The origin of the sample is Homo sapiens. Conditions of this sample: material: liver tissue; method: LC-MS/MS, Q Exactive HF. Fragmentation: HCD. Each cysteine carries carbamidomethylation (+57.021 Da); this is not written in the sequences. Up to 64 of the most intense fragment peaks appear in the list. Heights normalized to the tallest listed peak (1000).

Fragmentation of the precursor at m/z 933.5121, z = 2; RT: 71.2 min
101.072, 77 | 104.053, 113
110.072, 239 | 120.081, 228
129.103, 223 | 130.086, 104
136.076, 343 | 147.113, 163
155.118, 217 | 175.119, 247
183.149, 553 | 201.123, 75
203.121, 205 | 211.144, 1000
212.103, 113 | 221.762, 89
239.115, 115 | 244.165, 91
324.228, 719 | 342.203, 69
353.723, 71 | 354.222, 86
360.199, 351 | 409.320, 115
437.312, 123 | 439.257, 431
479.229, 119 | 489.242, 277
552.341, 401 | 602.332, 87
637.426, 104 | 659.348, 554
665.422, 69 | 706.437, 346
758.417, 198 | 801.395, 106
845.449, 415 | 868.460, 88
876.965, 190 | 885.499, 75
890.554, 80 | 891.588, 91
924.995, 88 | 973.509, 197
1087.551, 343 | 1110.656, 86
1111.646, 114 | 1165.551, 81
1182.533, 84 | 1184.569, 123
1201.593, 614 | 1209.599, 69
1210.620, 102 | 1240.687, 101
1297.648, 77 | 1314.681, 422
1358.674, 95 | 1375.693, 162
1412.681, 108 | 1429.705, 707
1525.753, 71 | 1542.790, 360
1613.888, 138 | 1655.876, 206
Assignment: LPLLDLNNQSVGIEGGAR (firm, 99%)
Modified residues: none; Calculated mass: 1865.0007 Da; Error: +4.8 ppm; Backbone bonds with an ion: 15 of 17; Protein match: Long-chain-fatty-acid--CoA ligase 5 (ACSL5, Q9ULC5); Protein positions: 39-56; Protein's organism: Homo sapiens; Residues whose order the peaks leave open: G15-A17
Identified fragments:
101.072, 77 <imm Q> | 104.053, 113 <none>
110.072, 239 <none> | 120.081, 228 <none>
129.103, 223 <none> | 130.086, 104 <none>
136.076, 343 <none> | 147.113, 163 <none>
155.118, 217 <none> | 175.119, 247 <y1>
183.149, 553 <a2> | 201.123, 75 <none>
203.121, 205 <none> | 211.144, 1000 <b2>
212.103, 113 <none> | 221.762, 89 <none>
239.115, 115 <none> | 244.165, 91 <none>
324.228, 719 <b3> | 342.203, 69 <LLD internal>
353.723, 71 <none> | 354.222, 86 <none>
360.199, 351 <y4> | 409.320, 115 <a4>
437.312, 123 <b4> | 439.257, 431 <PLLD internal>
479.229, 119 <none> | 489.242, 277 <y5>
552.341, 401 <b5> | 602.332, 87 <y6>
637.426, 104 <a6> | 659.348, 554 <y7>
665.422, 69 <b6> | 706.437, 346 <none>
758.417, 198 <y8> | 801.395, 106 <none>
845.449, 415 <y9> | 868.460, 88 <y17-NH3++>
876.965, 190 <y17++> | 885.499, 75 <none>
890.554, 80 <none> | 891.588, 91 <none>
924.995, 88 <prec-NH3++> | 973.509, 197 <y10>
1087.551, 343 <y11> | 1110.656, 86 <none>
1111.646, 114 <none> | 1165.551, 81 <none>
1182.533, 84 <none> | 1184.569, 123 <y12-NH3>
1201.593, 614 <y12> | 1209.599, 69 <none>
1210.620, 102 <none> | 1240.687, 101 <none>
1297.648, 77 <y13-NH3> | 1314.681, 422 <y13>
1358.674, 95 <none> | 1375.693, 162 <none>
1412.681, 108 <y14-NH3> | 1429.705, 707 <y14>
1525.753, 71 <y15-NH3> | 1542.790, 360 <y15>
1613.888, 138 <none> | 1655.876, 206 <y16>